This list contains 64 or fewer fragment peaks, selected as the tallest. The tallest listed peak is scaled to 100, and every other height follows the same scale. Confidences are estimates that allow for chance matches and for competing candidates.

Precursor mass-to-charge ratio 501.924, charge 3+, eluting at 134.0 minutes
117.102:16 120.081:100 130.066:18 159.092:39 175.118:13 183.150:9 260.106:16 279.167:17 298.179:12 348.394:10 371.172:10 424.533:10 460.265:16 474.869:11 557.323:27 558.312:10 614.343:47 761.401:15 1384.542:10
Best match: VC(cam)PLSWFGPWVR
Reliability: confident
Elemental formula: C73H102N18O15S | Calculated monoisotopic mass: 1502.7493 Da | Bonds covered: 6 of 11 | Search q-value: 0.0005 | Source protein: Vasorin (VASN, Q6EMK4) | Species: Homo sapiens | Peptide ends: one end was not made by the enzyme | Order taken from the database: V1-C2, P3-W6, W10-V11
Annotation:
117.102 16 unknown
120.081 100 imm F
130.066 18 unknown
159.092 39 imm W
175.118 13 y1
183.150 9 unknown
260.106 16 b2
279.167 17 y4++
298.179 12 unknown
348.394 10 unknown
371.172 10 internal C(cam)PL
424.533 10 unknown
460.265 16 y3
474.869 11 unknown
557.323 27 y4
558.312 10 unknown
614.343 47 y5
761.401 15 y6
1384.542 10 unknown

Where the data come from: Sample organism: Homo sapiens. Recorded for this sample: material: urine; method: Orbitrap Exploris 480, FAIMS 3 compensation voltages, 180 min gradient. The proteins had been digested by trypsin. Fragment ions were generated by HCD.